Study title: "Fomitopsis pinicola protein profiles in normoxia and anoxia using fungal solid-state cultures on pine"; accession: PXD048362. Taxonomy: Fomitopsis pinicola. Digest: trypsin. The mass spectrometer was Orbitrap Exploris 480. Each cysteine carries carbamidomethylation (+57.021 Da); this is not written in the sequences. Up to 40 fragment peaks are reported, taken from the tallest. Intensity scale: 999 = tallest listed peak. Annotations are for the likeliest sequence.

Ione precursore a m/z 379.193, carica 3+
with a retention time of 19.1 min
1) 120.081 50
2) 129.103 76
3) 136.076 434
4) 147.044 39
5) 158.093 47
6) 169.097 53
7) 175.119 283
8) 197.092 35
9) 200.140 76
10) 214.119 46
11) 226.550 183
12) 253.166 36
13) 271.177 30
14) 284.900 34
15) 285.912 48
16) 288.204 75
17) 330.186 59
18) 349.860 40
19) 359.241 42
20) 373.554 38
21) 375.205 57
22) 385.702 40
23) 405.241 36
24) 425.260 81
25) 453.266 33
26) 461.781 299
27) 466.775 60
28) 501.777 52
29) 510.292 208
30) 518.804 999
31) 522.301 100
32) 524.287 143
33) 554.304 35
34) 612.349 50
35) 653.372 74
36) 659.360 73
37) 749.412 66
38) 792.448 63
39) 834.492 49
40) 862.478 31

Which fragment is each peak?
m/z 136.08: imm. Y
m/z 158.09: y1-NH3
m/z 175.12: y1
m/z 271.18: y2-NH3
m/z 288.20: y2
m/z 330.19: y5^2
m/z 359.24: y3
m/z 385.70: y6-NH3^2
m/z 522.30: y4
m/z 659.36: y5

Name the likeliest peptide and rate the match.
#1 YNAQHYALR - very high

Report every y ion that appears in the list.
y1, y2, y3, y4 and y5.

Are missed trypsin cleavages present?
Count: 0.

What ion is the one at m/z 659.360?
The peak at m/z 659.360 comes from y5, that is, the last 5 residues (HYALR), charge 1+.

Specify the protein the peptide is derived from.
Cytoskeleton assembly control protein (DAEQUDRAFT_16941, A0A165UJH6, Daedalea quercina), residues 249 to 257; number of other genes with the same peptide: 1.